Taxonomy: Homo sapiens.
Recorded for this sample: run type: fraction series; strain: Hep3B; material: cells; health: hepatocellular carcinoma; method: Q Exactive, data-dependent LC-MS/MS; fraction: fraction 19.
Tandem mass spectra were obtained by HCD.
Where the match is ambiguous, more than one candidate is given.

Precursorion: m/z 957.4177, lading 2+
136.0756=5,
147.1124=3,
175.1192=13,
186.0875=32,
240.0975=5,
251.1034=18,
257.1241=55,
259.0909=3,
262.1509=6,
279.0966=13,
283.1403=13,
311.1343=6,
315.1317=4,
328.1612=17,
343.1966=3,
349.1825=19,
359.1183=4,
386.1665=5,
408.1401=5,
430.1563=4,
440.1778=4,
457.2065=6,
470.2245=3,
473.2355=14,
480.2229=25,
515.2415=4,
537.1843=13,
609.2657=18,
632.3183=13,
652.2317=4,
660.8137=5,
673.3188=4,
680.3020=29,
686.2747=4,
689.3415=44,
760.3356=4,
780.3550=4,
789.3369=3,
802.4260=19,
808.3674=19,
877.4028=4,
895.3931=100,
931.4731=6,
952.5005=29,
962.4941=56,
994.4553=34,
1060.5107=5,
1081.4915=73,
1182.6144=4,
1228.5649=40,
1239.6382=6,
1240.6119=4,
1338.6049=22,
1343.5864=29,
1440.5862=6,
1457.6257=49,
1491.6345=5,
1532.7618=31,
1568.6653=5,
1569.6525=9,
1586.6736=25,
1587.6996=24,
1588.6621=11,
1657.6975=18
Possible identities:
- ANAAENDFSVSQAEMSSR (prob. 99%)
PTMs: none; Formula: C76H120N24O32S; Calculated monoisotopic mass: 1912.8221 Da; Precursor mass error: -0.7 ppm; Intensity explained: 61%; Backbone bonds with an ion: 16 of 17; Source protein: ATP-binding cassette sub-family F member 1 (ABCF1, Q8NE71); Position in protein: 277-294; Neutral mass: 1912.821 Da
Annotated peaks:
895.3931  y8
1081.4915  y10
257.1241  b3
1457.6257  y13
1228.5649  y11
994.4553  y9
186.0875  b2
1343.5864  y12
680.3020  y6
1586.6736  y14
480.2229  y4
808.3674  y7
349.1825  y3
1657.6975  y15
609.2657  y5
328.1612  b4
175.1192  y1
1569.6525  y14-NH3
457.2065  b5
262.1509  y2
311.1343  b4-NH3
1568.6653  y14-H2O
386.1665  internal NAAE
240.0975  b3-NH3
686.2747  b7
359.1183  internal END
430.1563  internal AEND
315.1317  internal AEN
440.1778  b5-NH3